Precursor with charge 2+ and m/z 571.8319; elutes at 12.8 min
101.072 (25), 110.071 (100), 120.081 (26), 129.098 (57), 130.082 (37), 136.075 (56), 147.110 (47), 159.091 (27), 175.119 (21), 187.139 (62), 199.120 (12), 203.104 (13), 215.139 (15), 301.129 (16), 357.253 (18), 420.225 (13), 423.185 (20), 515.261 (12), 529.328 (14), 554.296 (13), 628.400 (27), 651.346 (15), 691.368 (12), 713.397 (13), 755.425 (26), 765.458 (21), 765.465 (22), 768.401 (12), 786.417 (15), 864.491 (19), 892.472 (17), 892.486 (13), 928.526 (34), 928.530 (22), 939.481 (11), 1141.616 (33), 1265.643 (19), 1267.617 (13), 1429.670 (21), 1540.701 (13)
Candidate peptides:
#1 TIYHVATPLK: very high
Mods: none | Chemical formula: C54H87N13O14 | Mass error: -0.3 ppm | Intensity explained: 38% | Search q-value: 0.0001 | Measured neutral mass: 1141.649 Da | Stretches of unproven order: T1-I2, A6-T7, P8-L9
Assignments: 110.07 = immonium H; 136.08 = immonium Y; 147.11 = y1; 215.14 = b2; 357.25 = y3; 515.26 = b4; 529.33 = y5; 628.40 = y6; 765.47 = y7; 768.40 = b7-H2O; 786.42 = b7; 928.53 = y8

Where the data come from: Peptides were produced with trypsin as the protease.